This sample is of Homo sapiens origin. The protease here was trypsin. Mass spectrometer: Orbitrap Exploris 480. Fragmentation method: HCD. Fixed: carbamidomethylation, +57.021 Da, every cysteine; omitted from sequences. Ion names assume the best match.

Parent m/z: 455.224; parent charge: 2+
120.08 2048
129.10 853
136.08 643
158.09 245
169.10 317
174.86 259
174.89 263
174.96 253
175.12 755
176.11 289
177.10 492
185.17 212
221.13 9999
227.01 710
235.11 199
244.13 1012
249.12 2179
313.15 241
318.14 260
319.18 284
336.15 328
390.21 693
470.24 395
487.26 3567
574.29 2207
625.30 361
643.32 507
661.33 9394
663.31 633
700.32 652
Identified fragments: 120.08 is imm. F; 158.09 is y1-NH3; 169.10 is internal PA; 175.12 is y1; 221.13 is a2; 235.11 is internal FS; 244.13 is y5++; 249.12 is b2; 313.15 is internal PASG; 318.14 is b3-H2O; 319.18 is y3; 336.15 is b3; 390.21 is y4; 470.24 is y5-NH3; 487.26 is y5; 574.29 is y6; 643.32 is y7-H2O; 661.33 is y7
Best hit: TFSSPASGR
Assignment confidence: 0.99
Competing matches: none in contention
Modified residues: none | Chemical formula: C38H60N12O14 | Calculated mass: 908.4352 Da | Share of listed intensity explained: 86% | Protein: Transcription initiation factor TFIID subunit 2 (TAF2, Q6P1X5) | Protein positions: 1182-1190 | Neutral mass: 908.433 Da | Specificity: one end was not made by the enzyme | Residues whose order the peaks leave open: T1-F2, S7-G8